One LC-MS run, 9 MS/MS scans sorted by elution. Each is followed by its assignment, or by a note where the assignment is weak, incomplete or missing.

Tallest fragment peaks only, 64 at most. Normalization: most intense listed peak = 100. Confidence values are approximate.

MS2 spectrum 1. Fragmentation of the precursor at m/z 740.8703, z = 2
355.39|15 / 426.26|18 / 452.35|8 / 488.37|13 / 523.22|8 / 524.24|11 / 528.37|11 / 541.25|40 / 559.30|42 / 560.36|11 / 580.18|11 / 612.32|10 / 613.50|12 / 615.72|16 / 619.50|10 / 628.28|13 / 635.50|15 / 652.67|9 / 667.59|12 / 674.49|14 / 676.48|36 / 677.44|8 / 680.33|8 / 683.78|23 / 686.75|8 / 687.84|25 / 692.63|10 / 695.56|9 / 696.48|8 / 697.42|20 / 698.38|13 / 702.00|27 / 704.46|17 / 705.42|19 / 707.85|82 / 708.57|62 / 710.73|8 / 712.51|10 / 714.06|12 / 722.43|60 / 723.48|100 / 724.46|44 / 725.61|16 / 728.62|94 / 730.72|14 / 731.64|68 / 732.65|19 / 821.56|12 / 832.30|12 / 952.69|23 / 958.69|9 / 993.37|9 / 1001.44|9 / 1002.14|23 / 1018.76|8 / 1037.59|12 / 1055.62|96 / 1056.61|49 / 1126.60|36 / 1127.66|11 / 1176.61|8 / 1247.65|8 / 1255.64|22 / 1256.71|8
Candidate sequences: {"PQEAPHSVTAASASK": "good"}
Matched peaks: 635.50 y7, 821.56 y9, 958.69 y10, 1055.62 y11, 528.37 y11 2+, 1126.60 y12, 1255.64 y13, 692.63 y14 2+, 355.39 b3, 426.26 b4, 523.22 b5, 1176.61 b12, 1247.65 b13, 1037.59 y11-H2O, 1001.44 b10-NH3, 731.64 precursor-H2O 2+, 1056.61 y11 isotope, 1127.66 y12 isotope, 1256.71 y13 isotope

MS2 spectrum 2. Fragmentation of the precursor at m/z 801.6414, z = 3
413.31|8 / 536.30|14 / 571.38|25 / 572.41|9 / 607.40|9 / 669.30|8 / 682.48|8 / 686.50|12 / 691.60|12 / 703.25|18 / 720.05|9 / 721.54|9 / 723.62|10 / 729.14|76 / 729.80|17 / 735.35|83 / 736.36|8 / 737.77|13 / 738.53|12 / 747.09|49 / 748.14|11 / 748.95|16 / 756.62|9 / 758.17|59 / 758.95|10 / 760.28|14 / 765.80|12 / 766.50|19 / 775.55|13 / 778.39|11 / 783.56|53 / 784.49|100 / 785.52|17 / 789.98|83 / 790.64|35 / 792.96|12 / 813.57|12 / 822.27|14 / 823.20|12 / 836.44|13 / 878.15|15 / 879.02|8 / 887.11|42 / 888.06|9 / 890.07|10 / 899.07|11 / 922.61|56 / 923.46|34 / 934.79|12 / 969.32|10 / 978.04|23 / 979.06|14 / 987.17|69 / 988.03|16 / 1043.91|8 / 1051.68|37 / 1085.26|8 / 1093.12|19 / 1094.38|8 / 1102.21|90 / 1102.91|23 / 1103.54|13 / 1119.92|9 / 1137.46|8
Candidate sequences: {"AETEEAEEPEEDGEDNASGSASK and a sodium ion in place of a proton (+21.982 Da), position not fixed by the fragments": "good"}
Matched peaks: 536.30 y6, 607.40 y7, 721.54 y8, 836.44 y9, 747.09 y15 2+, 822.27 y16 2+, 887.11 y17 2+, 922.61 y18 2+, 987.17 y19 2+, 1051.68 y20 2+, 1102.21 y21 2+, 760.28 b7, 691.60 b12 2+, 720.05 b13 2+, 784.49 b14 2+, 899.07 b16 2+, 1085.26 b21 2+, 978.04 b18 2+ or y19-H2O 2+

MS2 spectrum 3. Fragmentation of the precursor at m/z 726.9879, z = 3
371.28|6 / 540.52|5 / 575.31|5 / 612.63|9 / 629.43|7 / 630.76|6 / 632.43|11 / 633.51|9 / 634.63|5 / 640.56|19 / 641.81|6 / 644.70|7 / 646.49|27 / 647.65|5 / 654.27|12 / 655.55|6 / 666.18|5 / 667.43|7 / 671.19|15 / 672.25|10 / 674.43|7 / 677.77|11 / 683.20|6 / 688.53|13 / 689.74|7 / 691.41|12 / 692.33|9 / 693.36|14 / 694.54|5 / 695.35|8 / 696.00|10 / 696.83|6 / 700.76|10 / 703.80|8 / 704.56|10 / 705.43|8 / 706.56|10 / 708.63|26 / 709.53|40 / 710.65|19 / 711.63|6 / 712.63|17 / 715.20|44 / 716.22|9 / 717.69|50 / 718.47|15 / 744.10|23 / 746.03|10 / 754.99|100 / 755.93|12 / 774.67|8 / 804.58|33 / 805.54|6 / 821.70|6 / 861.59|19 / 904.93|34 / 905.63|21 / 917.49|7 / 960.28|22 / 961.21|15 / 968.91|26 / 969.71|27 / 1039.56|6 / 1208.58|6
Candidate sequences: {"LEQSNVPEGPGSGTGDESSGPR with a sodium ion in place of a proton (+21.982 Da); the site is not settled": "tentative"}
Matched peaks: 632.43 y6, 630.76 y14 2+, 706.56 y15 2+, 754.99 y16 2+, 861.59 y18 2+, 904.93 y19 2+, 968.91 y20 2+, 371.28 b3, 671.19 b6, 688.53 b14 2+, 746.03 y16-H2O 2+, 654.27 b6-NH3, 804.58 y17 2+ or y8

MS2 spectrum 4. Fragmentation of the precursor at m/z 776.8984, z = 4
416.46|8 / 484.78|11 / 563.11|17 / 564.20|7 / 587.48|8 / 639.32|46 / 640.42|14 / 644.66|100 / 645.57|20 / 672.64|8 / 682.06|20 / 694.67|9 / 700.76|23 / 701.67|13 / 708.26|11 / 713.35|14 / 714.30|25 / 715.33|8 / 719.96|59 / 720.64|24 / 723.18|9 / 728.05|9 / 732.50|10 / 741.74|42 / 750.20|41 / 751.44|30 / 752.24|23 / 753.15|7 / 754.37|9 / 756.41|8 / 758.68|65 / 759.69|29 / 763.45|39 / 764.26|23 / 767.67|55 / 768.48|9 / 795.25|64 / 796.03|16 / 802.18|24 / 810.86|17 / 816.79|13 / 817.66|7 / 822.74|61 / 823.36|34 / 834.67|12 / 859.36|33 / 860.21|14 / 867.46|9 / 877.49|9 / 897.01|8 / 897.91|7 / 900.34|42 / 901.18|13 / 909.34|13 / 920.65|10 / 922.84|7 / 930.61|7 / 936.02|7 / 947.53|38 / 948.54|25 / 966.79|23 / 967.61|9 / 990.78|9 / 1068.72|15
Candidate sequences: {"TPTPQNPPNPQSQQSTLYRPPSSLAPGSR selected as M+1": "tentative", "TPTPQNPPN[+0.9840]PQSQQSTLYRPPSSLAPGSR": "speculative", "TPTPQN[+0.9840]PPNPQSQQSTLYRPPSSLAPGSR": "speculative"}
A deamidated peptide is hard to tell from a heavier isotope of the unmodified one.
Matched peaks, assuming the first: 416.46 y4, 484.78 y10 2+, 795.25 y15 2+, 859.36 y16 2+, 922.84 y17 2+, 966.79 y18 2+, 719.96 y20 3+, 822.74 y23 3+, 639.32 b6, 947.53 b9, 758.68 b14 2+, 802.18 b15 2+, 990.78 b18 2+, 1068.72 b19 2+, 756.41 y8-H2O, 930.61 b9-NH3, 644.66 y18 3+ or y12 2+, 640.42 b6 isotope, 948.54 b9 isotope

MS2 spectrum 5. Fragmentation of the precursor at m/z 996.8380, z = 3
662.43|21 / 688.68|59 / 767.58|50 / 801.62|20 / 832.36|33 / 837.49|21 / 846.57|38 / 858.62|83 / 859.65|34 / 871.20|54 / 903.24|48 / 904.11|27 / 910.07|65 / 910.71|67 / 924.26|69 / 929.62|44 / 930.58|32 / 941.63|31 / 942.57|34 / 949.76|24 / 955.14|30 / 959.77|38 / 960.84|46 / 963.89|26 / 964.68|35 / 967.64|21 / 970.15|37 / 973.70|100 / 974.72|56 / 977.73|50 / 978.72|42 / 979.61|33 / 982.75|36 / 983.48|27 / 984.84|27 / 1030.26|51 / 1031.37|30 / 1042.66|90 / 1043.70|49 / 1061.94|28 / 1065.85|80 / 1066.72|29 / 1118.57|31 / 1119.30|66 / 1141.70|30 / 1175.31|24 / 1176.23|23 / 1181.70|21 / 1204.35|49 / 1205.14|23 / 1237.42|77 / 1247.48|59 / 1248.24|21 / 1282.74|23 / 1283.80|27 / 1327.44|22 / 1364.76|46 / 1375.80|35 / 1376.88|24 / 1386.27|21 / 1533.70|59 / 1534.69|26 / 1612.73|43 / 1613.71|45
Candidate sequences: {"IFYASGLDSHYQ[+0.9840]TEPHVLAGTANPTVAK": "fair", "IFYASGLDSHYQTEPHVLAGTANPTVAK selected as M+1": "speculative"}
A deamidated peptide is hard to tell from a heavier isotope of the unmodified one.
Matched peaks, assuming the first: 801.62 y8, 858.62 y9, 929.62 y10, 1042.66 y11, 1141.70 y12, 1375.80 y14, 688.68 y14 2+, 949.76 y18 2+, 1061.94 y20 2+, 1119.30 y21 2+, 1204.35 y23 2+, 832.36 y24 3+, 1364.76 y26 2+, 1386.27 b26 2+, 859.65 y9 isotope, 930.58 y10 isotope, 1043.70 y11 isotope, 1376.88 y14 isotope

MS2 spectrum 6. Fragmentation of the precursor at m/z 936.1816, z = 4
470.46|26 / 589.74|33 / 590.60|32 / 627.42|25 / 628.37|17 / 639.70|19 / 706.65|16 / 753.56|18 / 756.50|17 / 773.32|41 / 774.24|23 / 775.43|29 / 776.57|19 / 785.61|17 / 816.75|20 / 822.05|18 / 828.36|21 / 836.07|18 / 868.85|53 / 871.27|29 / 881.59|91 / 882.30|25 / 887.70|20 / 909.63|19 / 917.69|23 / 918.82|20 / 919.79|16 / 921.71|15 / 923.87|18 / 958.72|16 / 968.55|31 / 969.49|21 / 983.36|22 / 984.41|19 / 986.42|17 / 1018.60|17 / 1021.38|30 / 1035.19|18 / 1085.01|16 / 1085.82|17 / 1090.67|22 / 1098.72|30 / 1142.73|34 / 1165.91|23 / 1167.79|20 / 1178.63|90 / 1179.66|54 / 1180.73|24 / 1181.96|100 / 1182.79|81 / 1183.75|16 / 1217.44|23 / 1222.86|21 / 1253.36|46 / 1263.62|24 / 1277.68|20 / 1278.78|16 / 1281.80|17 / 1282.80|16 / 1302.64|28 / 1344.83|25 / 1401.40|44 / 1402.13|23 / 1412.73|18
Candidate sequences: {"QEQAAVEDSGPGEIN[+0.9840]EDDPDVPAVVPLSEYDAVER selected as M+1": "speculative", "QEQAAVEDSGPGEINEDDPDVPAVVPLSEYDAVER selected as M+2": "speculative", "Q[+0.9840]EQAAVEDSGPGEINEDDPDVPAVVPLSEYDAVER selected as M+1": "speculative", "QEQ[+0.9840]AAVEDSGPGEINEDDPDVPAVVPLSEYDAVER selected as M+1": "speculative"}
A deamidated peptide is hard to tell from a heavier isotope of the unmodified one.
Matched peaks, assuming the first: 881.59 y7, 968.55 y8, 1178.63 y10, 1277.68 y11, 639.70 y11 2+, 773.32 y14 2+, 986.42 y18 2+, 1165.91 y21 2+, 627.42 b6, 756.50 b7, 589.74 y5 or y10 2+, 969.49 y8 isotope, 1179.66 y10 isotope, 1278.78 y11 isotope

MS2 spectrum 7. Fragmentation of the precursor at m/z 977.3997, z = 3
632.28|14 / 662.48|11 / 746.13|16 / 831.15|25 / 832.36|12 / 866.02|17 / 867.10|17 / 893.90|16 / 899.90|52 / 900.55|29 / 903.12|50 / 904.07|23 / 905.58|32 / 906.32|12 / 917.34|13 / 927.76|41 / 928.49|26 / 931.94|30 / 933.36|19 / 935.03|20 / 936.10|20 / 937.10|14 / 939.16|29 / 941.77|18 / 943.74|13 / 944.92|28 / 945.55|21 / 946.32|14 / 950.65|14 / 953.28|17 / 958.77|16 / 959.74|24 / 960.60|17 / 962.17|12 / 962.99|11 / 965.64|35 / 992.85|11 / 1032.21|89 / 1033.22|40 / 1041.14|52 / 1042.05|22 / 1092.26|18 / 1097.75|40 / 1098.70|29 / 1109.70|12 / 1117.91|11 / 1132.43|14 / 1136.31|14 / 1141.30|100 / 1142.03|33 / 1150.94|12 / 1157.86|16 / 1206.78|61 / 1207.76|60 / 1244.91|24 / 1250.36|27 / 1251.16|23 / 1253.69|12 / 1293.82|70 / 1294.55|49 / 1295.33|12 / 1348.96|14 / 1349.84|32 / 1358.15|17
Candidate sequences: unknown

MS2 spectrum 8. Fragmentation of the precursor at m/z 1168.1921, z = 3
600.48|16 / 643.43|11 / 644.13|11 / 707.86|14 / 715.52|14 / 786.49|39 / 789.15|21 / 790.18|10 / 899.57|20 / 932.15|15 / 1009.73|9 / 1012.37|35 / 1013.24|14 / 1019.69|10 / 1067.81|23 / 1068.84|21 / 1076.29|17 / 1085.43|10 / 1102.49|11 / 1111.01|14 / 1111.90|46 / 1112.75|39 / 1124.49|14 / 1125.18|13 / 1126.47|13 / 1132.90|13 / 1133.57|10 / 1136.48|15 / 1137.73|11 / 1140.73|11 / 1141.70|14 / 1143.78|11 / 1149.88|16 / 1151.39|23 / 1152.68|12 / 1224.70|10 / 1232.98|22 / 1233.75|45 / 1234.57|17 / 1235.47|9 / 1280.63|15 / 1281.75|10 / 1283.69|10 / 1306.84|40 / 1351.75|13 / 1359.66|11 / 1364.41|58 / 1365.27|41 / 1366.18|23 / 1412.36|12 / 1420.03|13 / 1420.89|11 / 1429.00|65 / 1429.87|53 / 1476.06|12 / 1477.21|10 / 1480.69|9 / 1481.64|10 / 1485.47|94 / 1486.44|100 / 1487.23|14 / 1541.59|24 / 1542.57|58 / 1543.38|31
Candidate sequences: {"AGAGYILEDFNEAQC[+57.0215]NTAYQ[+0.9840]C[+57.0215]LLIADQHC[+57.0215]R": "tentative", "AGAGYILEDFNEAQC[+57.0215]NTAYQC[+57.0215]LLIADQHC[+57.0215]R selected as M+1": "speculative", "AGAGYILEDFNEAQ[+0.9840]C[+57.0215]NTAYQC[+57.0215]LLIADQHC[+57.0215]R": "speculative", "AGAGYILEDFNEAQC[+57.0215]N[+0.9840]TAYQC[+57.0215]LLIADQHC[+57.0215]R": "speculative"}
Matched peaks, assuming the first: 786.49 y6, 899.57 y7, 643.43 y10 2+, 707.86 y11 2+, 1111.90 y18 2+, 1233.75 y20 2+, 1306.84 y21 2+, 1364.41 y22 2+, 1429.00 y23 2+, 1485.47 y24 2+, 1542.57 y25 2+, 1151.39 b11, 1280.63 b12, 1351.75 b13, 1133.57 b11-H2O, 1012.37 y8 or y16 2+, 1281.75 b12 isotope

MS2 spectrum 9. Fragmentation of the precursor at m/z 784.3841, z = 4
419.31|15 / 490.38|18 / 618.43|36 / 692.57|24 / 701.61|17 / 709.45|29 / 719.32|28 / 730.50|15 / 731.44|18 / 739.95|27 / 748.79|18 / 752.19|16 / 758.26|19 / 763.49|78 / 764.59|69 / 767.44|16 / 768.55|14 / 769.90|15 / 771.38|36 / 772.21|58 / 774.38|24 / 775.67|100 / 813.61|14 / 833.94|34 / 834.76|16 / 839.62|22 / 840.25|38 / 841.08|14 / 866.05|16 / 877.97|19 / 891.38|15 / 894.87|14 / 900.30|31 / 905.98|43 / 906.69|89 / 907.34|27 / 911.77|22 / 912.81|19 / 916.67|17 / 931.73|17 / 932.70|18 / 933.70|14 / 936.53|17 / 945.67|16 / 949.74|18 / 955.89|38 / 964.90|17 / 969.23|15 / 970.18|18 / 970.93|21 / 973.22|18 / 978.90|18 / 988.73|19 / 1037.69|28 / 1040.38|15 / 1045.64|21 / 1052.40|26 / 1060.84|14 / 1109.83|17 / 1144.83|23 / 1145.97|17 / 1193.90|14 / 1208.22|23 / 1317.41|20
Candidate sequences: unidentified

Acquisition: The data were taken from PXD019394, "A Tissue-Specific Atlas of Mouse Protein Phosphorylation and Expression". The sample under study is from Mus musculus. Conditions of this sample: run type: fraction series; material: brain; extract: whole proteome, in-gel tryptic digest; fraction: 2. Digestion was done with trypsin. Fragment spectra were generated by CID and measured on LTQ Orbitrap. Fragment tolerance: 0.5 m/z.